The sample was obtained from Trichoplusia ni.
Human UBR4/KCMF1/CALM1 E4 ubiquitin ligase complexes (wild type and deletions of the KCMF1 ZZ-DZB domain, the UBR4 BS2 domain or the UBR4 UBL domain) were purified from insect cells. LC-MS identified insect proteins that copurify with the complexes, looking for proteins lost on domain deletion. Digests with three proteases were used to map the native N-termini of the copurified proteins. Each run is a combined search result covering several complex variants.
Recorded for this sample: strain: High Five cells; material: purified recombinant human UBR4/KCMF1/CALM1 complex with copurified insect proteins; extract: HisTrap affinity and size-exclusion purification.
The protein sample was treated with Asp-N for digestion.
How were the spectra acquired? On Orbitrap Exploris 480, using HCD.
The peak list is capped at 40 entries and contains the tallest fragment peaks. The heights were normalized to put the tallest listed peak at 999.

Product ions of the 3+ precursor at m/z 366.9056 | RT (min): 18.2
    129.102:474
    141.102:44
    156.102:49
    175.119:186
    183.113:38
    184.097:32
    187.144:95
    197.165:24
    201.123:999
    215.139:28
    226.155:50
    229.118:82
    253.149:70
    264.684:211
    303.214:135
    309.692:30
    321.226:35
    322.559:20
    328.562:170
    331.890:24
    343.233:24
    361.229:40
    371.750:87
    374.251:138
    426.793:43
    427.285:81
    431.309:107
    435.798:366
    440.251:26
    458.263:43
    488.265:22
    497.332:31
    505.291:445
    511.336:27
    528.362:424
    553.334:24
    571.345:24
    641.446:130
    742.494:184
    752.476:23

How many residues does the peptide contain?
Length: 9 residues.

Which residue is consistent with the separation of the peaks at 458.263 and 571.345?
They sit 113.082 apart, and that matches leucine or isoleucine (L/I) (residue mass 113.084).

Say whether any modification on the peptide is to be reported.
Negative.

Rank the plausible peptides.
DIKTLPKKR
Estimated confidence: very strong

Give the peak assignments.
175.119: y1; 187.144: int TL-CO; 201.123: a2; 215.139: int TL; 226.155: int PK; 229.118: b2; 264.684: y4^2; 303.214: y2; 321.226: y5^2; 328.562: y8^3; 343.233: int IKT; 361.229: p-NH3^3; 371.750: y6^2; 426.793: y7-H2O^2; 427.285: y7-NH3^2; 431.309: y3; 435.798: y7^2; 440.251: b4-H2O; 458.263: b4; 511.336: y4-NH3; 528.362: y4; 553.334: b5-H2O; 571.345: b5; 641.446: y5; 742.494: y6